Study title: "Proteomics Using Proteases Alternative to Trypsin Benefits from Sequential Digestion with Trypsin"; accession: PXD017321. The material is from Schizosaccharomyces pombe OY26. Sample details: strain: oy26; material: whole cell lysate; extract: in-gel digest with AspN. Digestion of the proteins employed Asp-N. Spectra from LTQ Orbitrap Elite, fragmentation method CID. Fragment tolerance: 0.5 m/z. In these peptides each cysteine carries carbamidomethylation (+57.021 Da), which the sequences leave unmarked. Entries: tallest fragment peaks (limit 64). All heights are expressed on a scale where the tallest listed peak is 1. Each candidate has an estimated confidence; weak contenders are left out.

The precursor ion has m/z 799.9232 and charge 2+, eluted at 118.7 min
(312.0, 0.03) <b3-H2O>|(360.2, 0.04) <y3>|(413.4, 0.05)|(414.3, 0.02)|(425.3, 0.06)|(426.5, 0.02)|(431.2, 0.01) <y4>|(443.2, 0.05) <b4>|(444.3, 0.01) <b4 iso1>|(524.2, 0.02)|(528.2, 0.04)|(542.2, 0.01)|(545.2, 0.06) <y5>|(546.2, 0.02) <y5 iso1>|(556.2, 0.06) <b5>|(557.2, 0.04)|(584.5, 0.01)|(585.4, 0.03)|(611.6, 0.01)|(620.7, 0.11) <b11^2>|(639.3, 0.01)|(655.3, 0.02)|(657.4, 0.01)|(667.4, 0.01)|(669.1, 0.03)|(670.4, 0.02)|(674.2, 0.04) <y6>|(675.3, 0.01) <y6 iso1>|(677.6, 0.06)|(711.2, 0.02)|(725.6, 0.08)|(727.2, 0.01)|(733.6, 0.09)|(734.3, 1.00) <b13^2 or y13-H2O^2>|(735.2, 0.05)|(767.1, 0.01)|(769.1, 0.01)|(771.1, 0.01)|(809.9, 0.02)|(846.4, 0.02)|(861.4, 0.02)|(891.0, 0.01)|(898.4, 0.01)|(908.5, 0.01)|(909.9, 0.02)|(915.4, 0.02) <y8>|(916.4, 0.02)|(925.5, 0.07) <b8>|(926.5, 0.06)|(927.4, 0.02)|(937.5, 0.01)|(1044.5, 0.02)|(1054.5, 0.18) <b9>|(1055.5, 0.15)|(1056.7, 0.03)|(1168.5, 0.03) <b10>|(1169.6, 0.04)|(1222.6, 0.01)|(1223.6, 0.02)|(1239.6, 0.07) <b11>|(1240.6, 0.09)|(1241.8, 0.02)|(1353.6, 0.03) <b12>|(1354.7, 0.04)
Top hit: (+42.01)-AESLIQKLENANLN
Estimated probability: 0.99
Also possible: nothing close
Modifications: acetylation on the N-terminus | Calculated monoisotopic mass: 1597.8312 Da | Precursor mass error: +0.4 ppm | Observed mass: 1597.832 Da | Stretches of unproven order: A1-L4, K7-L8, L13-N14